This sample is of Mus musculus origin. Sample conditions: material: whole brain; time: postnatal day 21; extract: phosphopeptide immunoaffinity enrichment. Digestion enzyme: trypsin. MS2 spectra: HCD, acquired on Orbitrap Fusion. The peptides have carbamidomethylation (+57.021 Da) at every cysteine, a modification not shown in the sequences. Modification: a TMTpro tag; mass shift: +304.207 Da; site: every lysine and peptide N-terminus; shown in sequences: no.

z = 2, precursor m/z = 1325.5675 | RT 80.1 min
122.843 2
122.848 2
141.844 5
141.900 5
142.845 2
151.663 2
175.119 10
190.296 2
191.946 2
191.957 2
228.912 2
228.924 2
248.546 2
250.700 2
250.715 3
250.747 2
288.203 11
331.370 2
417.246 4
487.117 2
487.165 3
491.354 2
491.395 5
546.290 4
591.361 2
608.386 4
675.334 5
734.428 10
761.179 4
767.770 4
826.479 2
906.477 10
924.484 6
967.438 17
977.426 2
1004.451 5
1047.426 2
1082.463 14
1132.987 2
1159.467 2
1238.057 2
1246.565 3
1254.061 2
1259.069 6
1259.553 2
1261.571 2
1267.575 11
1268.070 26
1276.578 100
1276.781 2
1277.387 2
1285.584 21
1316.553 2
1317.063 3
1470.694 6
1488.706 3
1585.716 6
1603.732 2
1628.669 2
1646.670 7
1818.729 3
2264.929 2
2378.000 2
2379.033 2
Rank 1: FRGS(+79.97)GDTSNFDDYEEEEIR (prob. 0.99)
Modifications: phosphorylation on S4
Formula: C103[13C]7H162N27[15N]2O45P
Calculated mass: 2649.1193 Da
Backbone bonds with an ion: 10 of 18
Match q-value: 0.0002
Taxon: Mus musculus
Measured neutral mass: 2649.120 Da
Residues the ladder does not order: F1-R2, G3-S4, G5-D6, T7-D11, Y13-E14
Peak labels: precursor-H3PO4(2+) = 1276.58, y7 = 967.44, y8 = 1082.46, y2 = 288.20, y1 = 175.12, b4-H3PO4 = 734.43, b6-H3PO4 = 906.48, y13 = 1646.67, b12-H3PO4 = 1585.72, b11-H3PO4 = 1470.69, b6 = 1004.45, y5 = 675.33, y4 = 546.29, y3 = 417.25, b2 = 608.39, precursor-NH3(2+) = 1317.06, y15 = 1818.73, b17-H3PO4(2+) = 1132.99, precursor-H2O(2+) = 1316.55, b2-NH3 = 591.36, y13-H2O = 1628.67